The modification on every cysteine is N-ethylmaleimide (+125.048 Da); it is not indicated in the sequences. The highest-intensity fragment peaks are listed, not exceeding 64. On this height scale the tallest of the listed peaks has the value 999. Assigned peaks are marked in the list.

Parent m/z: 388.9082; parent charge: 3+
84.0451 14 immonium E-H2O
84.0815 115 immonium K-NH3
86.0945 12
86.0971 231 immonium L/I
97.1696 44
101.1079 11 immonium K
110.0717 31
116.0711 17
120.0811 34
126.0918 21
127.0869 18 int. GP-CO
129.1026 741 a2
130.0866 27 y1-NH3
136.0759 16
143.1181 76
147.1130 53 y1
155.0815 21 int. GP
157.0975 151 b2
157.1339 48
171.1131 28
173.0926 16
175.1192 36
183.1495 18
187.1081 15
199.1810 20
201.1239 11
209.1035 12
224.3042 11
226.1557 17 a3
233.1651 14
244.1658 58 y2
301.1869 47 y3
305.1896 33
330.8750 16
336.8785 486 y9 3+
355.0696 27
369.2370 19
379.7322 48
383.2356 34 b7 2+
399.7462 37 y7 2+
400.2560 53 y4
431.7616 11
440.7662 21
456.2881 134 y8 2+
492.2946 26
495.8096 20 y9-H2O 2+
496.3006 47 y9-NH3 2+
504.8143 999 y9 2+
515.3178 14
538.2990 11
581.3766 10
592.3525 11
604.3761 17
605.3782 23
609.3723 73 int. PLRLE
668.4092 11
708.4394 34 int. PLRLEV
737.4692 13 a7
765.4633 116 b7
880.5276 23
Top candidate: GVPLRLEVGPK
Probability: 99%
Other candidates: none found
Mods: none
Calculated monoisotopic mass: 1163.7026 Da
Precursor error: +0.1 ppm
Bonds covered: 7 of 10
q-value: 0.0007

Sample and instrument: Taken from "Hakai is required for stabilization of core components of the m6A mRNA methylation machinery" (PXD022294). Taxon: Drosophila melanogaster. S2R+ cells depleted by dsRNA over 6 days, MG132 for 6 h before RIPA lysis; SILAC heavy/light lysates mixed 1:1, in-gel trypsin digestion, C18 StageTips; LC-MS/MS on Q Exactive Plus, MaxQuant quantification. Recorded for this sample: strain: S2R+; material: cells; genotype: control knockdown (lacZ dsRNA). The digesting enzyme was trypsin. Which instrument and fragmentation? Q Exactive Plus and HCD.